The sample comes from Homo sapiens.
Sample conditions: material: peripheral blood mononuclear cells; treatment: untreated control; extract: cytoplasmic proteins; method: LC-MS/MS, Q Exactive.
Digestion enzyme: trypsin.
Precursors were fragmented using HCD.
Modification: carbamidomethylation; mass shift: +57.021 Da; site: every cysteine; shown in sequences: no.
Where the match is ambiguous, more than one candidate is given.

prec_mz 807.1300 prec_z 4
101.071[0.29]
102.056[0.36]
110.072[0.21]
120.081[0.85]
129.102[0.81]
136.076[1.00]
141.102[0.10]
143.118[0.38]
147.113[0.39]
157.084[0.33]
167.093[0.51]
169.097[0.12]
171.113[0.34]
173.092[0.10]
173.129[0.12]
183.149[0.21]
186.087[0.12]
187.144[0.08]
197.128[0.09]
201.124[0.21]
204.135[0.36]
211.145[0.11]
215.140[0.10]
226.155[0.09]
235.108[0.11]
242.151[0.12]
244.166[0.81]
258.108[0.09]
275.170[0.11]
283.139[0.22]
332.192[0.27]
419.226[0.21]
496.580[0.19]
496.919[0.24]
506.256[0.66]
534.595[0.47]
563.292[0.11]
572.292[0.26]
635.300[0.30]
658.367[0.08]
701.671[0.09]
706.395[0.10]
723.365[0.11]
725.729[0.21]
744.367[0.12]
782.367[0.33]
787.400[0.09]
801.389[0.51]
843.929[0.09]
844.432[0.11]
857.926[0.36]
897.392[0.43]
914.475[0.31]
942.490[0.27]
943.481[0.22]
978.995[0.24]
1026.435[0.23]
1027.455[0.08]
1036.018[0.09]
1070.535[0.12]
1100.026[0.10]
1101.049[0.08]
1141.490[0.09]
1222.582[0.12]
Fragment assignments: 147.113 y(1) +K | 204.135 y(2) +G | 275.170 y(3) +A | 332.192 y(4) +G | 419.226 y(5) +S | 506.256 y(6) +S | 635.300 y(7) +E | 782.367 y(8) +F | 897.392 y(9) +D | 1026.435 y(10) +E | 1222.582 b(20)++ | 129.102 y(1)-H2O | 1070.535 b(8)-NH3 | 186.087 int GAG | 101.071 Imm-Q | 102.056 Imm-E | 110.072 Imm-H | 120.081 Imm-F | 136.076 Imm-Y
Peptide call: (ac)-M(ox)RLEKEIETYHNLLEGGQEDFESSGAGK (confidence 0.90)
Modifications: acetylation on the N-terminus and oxidation on M1 | Calculated mass: 3224.4932 Da | Mass error: -0.7 ppm | Protein's organism: Homo sapiens | Neutral mass: 3224.491 Da | Order taken from the database: M1-Q18